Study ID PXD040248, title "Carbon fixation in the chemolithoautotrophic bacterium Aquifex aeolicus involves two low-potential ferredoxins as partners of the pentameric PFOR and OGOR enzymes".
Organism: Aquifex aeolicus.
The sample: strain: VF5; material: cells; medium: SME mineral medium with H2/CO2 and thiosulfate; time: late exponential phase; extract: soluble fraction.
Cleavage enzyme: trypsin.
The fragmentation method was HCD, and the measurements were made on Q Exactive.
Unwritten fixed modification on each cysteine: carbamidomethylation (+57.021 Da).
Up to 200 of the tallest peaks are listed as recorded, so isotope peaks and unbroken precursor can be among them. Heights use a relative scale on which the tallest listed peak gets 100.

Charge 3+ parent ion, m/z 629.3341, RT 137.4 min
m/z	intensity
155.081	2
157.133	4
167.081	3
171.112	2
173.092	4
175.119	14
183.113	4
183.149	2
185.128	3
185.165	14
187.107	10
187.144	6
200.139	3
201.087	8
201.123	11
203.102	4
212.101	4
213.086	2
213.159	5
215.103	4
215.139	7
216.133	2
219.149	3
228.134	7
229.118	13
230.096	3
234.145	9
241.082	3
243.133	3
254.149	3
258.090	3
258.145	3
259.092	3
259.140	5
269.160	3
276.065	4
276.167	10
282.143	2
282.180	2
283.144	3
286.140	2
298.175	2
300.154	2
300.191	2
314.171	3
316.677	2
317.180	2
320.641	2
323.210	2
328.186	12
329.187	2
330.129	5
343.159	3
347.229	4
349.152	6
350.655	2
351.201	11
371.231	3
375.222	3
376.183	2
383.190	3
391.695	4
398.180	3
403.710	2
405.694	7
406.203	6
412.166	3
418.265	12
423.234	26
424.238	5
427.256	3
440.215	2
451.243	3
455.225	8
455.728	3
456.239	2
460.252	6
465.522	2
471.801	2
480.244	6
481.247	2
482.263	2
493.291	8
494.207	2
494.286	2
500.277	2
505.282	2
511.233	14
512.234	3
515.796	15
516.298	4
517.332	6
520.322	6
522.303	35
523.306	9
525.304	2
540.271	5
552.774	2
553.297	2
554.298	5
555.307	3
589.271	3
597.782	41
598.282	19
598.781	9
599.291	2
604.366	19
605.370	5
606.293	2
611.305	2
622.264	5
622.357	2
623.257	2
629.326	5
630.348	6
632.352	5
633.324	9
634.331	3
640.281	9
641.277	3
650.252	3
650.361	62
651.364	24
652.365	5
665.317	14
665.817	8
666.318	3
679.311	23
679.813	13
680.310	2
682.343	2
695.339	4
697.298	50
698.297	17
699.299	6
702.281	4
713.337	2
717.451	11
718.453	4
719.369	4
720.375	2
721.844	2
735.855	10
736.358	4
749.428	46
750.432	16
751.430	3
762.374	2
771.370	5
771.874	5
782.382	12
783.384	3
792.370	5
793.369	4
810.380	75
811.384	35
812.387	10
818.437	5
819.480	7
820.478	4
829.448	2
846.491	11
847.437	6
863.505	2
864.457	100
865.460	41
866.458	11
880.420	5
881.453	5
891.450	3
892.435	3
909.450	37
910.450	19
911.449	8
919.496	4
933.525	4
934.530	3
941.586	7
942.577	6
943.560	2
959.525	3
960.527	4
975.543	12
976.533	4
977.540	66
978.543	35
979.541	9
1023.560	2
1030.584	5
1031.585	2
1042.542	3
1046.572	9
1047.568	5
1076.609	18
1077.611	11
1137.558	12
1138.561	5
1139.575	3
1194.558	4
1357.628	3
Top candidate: CPPGVEGIVIDVQVFTR (near certain, 98%)
PTMs: only the fixed ones | Share of listed intensity explained: 63% | Cleavages seen: 14 of 16 | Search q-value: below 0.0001 | Species: Aquifex aeolicus | Residues the ladder does not order: C1-P2, P3-G4
Annotation: 155.081 is internal-PG | 171.112 is internal-GI | 175.119 is y1 | 185.165 is internal-IV-CO | 187.107 is internal-DV-CO | 200.139 is internal-VQ-CO | 201.123 is internal-VE-CO | 213.159 is internal-IV | 215.103 is internal-DV | 228.134 is internal-VQ | 229.118 is internal-VE | 230.096 is a2 | 254.149 is internal-PGV | 258.090 is b2 | 259.140 is y2-NH3 | 276.167 is y2 | 282.143 is internal-EGI-H2O | 286.140 is internal-GVE | 300.154 is internal-EGI | 316.677 is y5-H2O²⁺ | 317.180 is y5-H2O²⁺ iso1 | 328.186 is internal-VID | 329.187 is internal-VID iso1 | 343.159 is internal-DVQ | 351.201 is internal-PPGV | 375.222 is y6²⁺ | 383.190 is internal-PGVE | 412.166 is b4 | 423.234 is y3 | 424.238 is y3 iso1 | 427.256 is internal-VIDV | 440.215 is internal-PGVEG | 480.244 is internal-PPGVE | 481.247 is internal-PPGVE iso1 | 505.282 is y4-NH3 | 511.233 is b5 | 512.234 is b5 iso1 | 522.303 is y4 | 523.306 is y4 iso1 | 553.297 is internal-PGVEGI | 622.264 is b6-H2O | 632.352 is y5-H2O | 640.281 is b6 | 650.361 is y5 | 651.364 is y5 iso1 | 652.365 is y5 iso2 | 697.298 is b7 | 698.297 is b7 iso1 | 699.299 is b7 iso2 | 749.428 is y6 | 750.432 is y6 iso1 | 751.430 is y6 iso2 | 782.382 is a8 | 783.384 is a8 iso1 | 792.370 is b8-H2O | 793.369 is b8-H2O iso1 | 810.380 is b8 | 811.384 is b8 iso1 | 812.387 is b8 iso2 | 847.437 is y7-NH3 | 864.457 is y7 | 865.460 is y7 iso1 | 866.458 is y7 iso2 | 881.453 is a9 | 909.450 is b9 | 910.450 is b9 iso1 | 911.449 is b9 iso2 | 959.525 is y8-H2O | 977.540 is y8 | 978.543 is y8 iso1 | 979.541 is y8 iso2 | 1076.609 is y9 | 1077.611 is y9 iso1 | 1137.558 is b11 | 1138.561 is b11 iso1
Probable co-eluting peptide: KGIGHPDTICDYLAEELSVALSK [z=4] - 234.145 is y2 | 347.229 is y3 | 418.265 is y4 | 493.291 is b5 | 517.332 is y5 | 604.366 is y6 | 717.451 is y7 | 846.491 is y8 | 919.496 is b9 | 1046.572 is y10 | 1194.558 is b11 | 1357.628 is b12